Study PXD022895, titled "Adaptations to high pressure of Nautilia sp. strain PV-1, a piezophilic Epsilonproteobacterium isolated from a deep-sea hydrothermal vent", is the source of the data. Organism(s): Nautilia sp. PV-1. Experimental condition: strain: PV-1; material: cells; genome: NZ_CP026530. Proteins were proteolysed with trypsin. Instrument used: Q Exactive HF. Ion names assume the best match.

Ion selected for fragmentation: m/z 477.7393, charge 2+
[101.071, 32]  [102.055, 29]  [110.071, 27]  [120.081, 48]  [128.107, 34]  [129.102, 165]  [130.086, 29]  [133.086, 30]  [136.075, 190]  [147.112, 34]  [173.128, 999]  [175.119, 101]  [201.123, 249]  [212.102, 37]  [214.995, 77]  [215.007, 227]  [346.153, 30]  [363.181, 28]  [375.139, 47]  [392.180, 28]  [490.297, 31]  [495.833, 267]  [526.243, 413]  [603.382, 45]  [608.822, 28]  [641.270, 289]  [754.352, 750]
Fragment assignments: immonium Y (136.075) | a2 (173.128) | y1 (175.119) | b2 (201.123) | y3-NH3 (346.153) | y3 (363.181) | int LDY (392.180) | y4 (526.243) | y5 (641.270) | y6 (754.352)
Likeliest peptide: TVLDYMGR
Posterior probability: 99%
Other contenders: n/a
Precursor error: -0.0 ppm; Matched intensity: 72%; Cleavages seen: 5 of 7; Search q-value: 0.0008; Measured neutral mass: 953.464 Da; Order not shown by the fragments: T1-V2, M6-G7